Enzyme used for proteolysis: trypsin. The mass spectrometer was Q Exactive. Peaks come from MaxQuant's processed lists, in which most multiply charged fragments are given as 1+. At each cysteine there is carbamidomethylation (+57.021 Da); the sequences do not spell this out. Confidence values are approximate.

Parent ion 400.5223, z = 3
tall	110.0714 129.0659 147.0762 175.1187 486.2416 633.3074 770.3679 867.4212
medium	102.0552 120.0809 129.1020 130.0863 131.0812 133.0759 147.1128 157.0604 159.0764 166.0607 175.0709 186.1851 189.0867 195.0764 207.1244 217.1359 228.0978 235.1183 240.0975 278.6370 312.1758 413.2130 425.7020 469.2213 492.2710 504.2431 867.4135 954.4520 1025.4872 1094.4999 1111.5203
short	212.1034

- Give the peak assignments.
  - imm H, 110.0714
- imm F, 120.0809
- int(SA-28), 131.0812
- a2, 147.0762
- b2-18, 157.0604
- int(SA), 159.0764
- b2, 175.0709
- y1, 175.1187
- int(PH-28), 207.1244
- b3-18, 228.0978
- int(PH), 235.1183
- y2, 312.1758
- y7-17^2+, 425.7020
- int(SPHF), 469.2213
- y4, 486.2416
- y9-18^2+, 504.2431
- y5, 633.3074
- y6, 770.3679
- y7, 867.4212
- y8, 954.4520
- y9, 1025.4872

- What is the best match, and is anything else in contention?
  SSASPHFSSHR (99%)

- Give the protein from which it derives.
  Desmin (desma, F1R8W3), residues 52 to 62.